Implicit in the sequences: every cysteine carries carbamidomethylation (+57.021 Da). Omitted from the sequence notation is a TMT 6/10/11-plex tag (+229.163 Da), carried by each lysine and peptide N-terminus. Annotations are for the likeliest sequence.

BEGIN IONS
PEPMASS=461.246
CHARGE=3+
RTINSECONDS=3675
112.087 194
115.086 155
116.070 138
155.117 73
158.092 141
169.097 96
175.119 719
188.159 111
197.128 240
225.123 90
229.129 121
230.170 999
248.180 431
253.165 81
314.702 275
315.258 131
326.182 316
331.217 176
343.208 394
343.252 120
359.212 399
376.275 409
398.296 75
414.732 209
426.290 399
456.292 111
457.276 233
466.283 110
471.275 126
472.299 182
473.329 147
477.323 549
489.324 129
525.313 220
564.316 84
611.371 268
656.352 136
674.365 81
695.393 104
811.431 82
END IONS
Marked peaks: whole tag 230.170; y1 175.119; b1 359.212; y3 343.208; y3-NH3 326.182; b3++ 314.702; b3-NH3 611.371; y5-H3PO4 525.313; b5-H3PO4++ 414.732; imm R-NH3 112.087; b2 472.299; a1 331.217; y1-NH3 158.092; y6-H3PO4 656.352; b6-H3PO4++ 471.275; y2-NH3 229.129; y4 456.292; internal-PA 169.097
Sequences that fit:
1. ELRMS[Phospho]LPAR: high, 99%
Modified residues: phosphorylation on S5 | Elemental formula: C53[13C]4H102N16[15N]O18PS | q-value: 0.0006 | From protein: Protein Shroom1 (SHROOM1, Q2M3G4) | Neutral mass: 1380.716 Da | Residues whose order the peaks leave open: M4-S5, P7-A8

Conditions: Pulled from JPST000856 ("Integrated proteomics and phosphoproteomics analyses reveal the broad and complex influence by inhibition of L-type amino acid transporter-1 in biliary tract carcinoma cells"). The specimen is from Homo sapiens. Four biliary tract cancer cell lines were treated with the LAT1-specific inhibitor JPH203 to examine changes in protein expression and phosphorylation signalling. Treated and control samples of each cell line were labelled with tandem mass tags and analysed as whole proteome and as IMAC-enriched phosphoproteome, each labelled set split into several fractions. The sample: strain: KKU-100; material: biliary tract cancer cells; extract: IMAC phosphopeptide enrichment. Protease for the digest: trypsin. MS used: Q Exactive.